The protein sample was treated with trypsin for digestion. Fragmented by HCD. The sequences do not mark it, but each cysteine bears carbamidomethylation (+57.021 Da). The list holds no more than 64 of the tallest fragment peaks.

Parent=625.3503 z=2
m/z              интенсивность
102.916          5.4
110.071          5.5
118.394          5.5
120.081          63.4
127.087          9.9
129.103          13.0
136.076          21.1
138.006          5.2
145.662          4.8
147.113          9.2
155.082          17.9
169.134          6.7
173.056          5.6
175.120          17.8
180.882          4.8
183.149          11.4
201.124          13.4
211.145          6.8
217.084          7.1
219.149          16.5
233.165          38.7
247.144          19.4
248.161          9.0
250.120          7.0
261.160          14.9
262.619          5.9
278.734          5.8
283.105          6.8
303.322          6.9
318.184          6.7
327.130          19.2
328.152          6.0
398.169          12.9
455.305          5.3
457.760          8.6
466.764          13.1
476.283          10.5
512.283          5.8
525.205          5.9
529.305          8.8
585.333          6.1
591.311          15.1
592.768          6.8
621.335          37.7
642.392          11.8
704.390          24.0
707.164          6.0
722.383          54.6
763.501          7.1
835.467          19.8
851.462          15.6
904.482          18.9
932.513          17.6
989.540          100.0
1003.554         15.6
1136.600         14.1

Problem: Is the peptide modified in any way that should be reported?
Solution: No, none to report.

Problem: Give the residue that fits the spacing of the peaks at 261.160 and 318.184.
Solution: The distance between the peaks is 57.024, which fits the residue mass of glycine (G), 57.021.

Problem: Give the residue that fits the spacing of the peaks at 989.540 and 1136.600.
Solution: A residue mass of 147.068, that of phenylalanine (F), matches the observed gap of 147.060.

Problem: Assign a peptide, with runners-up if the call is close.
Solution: IFGPLTGFLER 99%

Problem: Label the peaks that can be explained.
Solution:
120.08,imm(F)
127.09,internal-GP-CO
155.08,internal-GP
175.12,y1
183.15,internal-PL-CO
211.15,internal-PL
233.17,a2
261.16,b2
318.18,b3
457.76,y8-H2O++
466.76,y8++
621.34,y5
722.38,y6
835.47,y7
932.51,y8
989.54,y9
1136.60,y10